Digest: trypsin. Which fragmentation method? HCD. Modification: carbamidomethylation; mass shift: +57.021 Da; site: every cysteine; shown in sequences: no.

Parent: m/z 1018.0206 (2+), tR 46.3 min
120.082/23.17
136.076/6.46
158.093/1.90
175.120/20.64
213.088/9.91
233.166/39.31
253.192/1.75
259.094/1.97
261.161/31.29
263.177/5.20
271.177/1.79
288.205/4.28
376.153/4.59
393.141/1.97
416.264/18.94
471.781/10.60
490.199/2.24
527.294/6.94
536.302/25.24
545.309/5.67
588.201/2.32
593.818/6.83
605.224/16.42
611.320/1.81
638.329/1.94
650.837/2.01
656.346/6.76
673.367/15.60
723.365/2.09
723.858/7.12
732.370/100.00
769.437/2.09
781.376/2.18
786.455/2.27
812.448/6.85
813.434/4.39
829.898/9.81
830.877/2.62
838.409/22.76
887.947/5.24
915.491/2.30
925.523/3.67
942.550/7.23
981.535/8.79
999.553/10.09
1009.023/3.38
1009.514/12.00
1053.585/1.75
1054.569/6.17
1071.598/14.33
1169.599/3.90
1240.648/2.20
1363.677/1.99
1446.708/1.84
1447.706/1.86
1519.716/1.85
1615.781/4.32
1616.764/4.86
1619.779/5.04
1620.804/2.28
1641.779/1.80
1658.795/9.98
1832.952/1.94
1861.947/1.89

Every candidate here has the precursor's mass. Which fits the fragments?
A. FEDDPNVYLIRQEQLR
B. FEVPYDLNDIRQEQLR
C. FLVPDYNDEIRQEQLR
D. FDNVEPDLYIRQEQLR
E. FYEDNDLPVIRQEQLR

FLVPDYNDEIRQEQLR, labeled C. Series b and y, matched ions: 7 for A, 7 for B, 15 for C, 7 for D and 7 for E.

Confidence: very strong
Matched peaks:
- y1, 175.120
- y2, 288.205
- y3, 416.264
- y4, 545.309
- y5, 673.367
- y7, 942.550
- y8, 1071.598
- y8++, 536.302
- y9++, 593.818
- y10++, 650.837
- y11++, 732.370
- y13++, 838.409
- y14++, 887.947
- b2, 261.161
- b13, 1619.779
- y1-NH3, 158.093
- y2-NH3, 271.177
- y4-H2O, 527.294
- y5-NH3, 656.346
- y6-NH3, 812.448
- y7-NH3, 925.523
- y8-H2O, 1053.585
- y8-NH3, 1054.569
- y9-NH3, 1169.599
- y11-NH3, 1446.708
- y11-H2O++, 723.365
- y11-NH3++, 723.858
- y12-NH3++, 781.376
- y13-NH3, 1658.795
- y13-NH3++, 829.898
- a2, 233.166
- prec-H2O++, 1009.023
- prec-NH3++, 1009.514
- PD internal, 213.088
- PDY internal, 376.153
- DYN internal, 393.141
- PDYN internal, 490.199
- PDYND internal, 605.224
- Imm-F, 120.082
- Imm-Y, 136.076
- y11-NH3 13C, 1447.706